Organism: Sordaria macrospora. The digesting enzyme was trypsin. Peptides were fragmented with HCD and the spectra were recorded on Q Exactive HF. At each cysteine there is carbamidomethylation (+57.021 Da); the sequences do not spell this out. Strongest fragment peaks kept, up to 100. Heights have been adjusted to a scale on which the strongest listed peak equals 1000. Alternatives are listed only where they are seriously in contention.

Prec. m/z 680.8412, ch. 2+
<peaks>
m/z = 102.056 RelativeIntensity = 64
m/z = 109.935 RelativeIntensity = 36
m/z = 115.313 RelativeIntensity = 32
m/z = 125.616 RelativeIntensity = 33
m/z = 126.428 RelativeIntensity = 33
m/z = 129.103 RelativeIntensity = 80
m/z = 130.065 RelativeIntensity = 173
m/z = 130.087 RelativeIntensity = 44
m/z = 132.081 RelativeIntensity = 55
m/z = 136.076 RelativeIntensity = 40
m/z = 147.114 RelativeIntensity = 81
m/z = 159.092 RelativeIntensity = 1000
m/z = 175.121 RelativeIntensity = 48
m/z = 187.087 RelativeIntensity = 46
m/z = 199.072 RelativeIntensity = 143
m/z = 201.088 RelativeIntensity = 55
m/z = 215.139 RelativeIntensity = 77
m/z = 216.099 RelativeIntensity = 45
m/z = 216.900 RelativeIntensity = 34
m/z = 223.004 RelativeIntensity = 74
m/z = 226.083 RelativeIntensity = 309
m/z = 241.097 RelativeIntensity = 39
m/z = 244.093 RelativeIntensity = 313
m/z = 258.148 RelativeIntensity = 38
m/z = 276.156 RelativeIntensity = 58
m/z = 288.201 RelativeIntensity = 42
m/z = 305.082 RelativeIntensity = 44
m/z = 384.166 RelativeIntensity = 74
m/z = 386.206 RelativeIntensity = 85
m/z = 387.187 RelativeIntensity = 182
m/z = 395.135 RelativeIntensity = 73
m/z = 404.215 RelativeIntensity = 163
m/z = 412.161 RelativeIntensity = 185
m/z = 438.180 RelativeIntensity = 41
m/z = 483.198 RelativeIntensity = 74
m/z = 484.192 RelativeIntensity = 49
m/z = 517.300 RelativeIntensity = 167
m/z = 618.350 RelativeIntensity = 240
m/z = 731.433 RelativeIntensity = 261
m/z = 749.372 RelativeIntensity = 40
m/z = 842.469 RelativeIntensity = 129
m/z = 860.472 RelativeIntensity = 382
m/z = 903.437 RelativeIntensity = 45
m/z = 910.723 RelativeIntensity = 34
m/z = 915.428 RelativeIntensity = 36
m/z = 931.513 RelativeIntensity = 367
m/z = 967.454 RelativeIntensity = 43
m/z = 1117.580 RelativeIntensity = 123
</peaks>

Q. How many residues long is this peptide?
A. Number of residues: 11.

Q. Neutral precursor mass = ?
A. Computed: 1359.668 Da. Method: (m/z − 1.00728) × 2.

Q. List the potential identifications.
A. ENWAELTLQEK
P(correct): 99%

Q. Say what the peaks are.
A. y1 +K = 147.114; y2 +E = 276.156; y3 +Q = 404.215; y4 +L = 517.300; y5 +T = 618.350; y6 +L = 731.433; y7 +E = 860.472; y8 +A = 931.513; b2 +EN = 244.093; y1-H2O = 129.103; y1-NH3 = 130.087; y2-H2O = 258.148; y3-H2O = 386.206; y3-NH3 = 387.187; y7-H2O = 842.469; b2-H2O = 226.083; b3-H2O = 412.161; b4-H2O = 483.198; a1 = 102.056; a2 = 216.099; int(AE) = 201.088; int(LT) = 215.139; immonium W = 159.092

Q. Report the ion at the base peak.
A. The peak at m/z 159.092 is immonium W: the immonium ion of tryptophan.